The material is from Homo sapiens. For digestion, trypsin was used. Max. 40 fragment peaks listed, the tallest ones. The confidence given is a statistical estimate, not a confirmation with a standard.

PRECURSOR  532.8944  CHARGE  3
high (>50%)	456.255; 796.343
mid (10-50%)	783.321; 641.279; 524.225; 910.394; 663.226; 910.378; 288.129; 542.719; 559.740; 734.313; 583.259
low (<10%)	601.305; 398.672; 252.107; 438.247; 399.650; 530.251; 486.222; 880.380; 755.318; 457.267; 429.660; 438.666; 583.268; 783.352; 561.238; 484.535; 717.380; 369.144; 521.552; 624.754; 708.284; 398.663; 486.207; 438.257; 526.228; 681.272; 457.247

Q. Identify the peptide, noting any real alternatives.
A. EWYAHNPY(ph)PSPR
Estimated confidence: 0.99

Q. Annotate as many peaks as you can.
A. 252.11 [int(HN)]; 288.13 [a2]; 398.67 [y6++]; 438.25 [y4-H2O]; 456.26 [y4]; 486.21 [int(YAHN)]; 524.23 [y8++]; 559.74 [y9++]; 641.28 [y10++]; 681.27 [y5-H2O]; 734.31 [y11++]; 783.32 [b6-H2O]; 796.34 [y6]; 880.38 [b7-H2O]; 910.38 [y7]

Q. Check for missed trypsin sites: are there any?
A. Zero missed sites.

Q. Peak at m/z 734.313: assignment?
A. m/z 734.313 = y11++; the last 11 residues (WYAHNPYPSPR), charge 2+.

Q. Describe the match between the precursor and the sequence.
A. The computed m/z is 532.8926; the error is therefore +3.5 ppm.